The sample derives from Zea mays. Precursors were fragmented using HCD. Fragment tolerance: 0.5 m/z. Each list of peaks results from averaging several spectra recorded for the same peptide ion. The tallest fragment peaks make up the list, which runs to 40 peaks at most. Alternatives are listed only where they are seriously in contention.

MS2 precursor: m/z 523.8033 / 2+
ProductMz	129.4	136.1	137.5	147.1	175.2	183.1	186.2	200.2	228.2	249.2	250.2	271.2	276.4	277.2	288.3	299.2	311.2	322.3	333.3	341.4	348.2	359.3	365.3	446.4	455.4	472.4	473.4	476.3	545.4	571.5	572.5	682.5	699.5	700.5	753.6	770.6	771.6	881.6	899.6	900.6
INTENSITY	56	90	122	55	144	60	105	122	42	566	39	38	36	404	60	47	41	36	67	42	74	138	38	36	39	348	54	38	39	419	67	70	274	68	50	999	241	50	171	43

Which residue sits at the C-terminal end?
Arginine (R)

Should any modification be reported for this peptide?
No, nothing to report.

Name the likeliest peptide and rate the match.
* FEAQVLALR [secure, 99%]

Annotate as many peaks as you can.
y1 175.2, y2 288.3, y3 359.3, y4 472.4, y5 571.5, y6 699.5, y7 770.6, y8 899.6, b2 277.2, b3 348.2, b4 476.3, y2-NH3 271.2, y3-H2O 341.4, y4-NH3 455.4, y6-NH3 682.5, y7-NH3 753.6, y8-H2O 881.6, a2 249.2, y4 iso1 473.4, y5 iso1 572.5, y6 iso1 700.5, y7 iso1 771.6, y8 iso1 900.6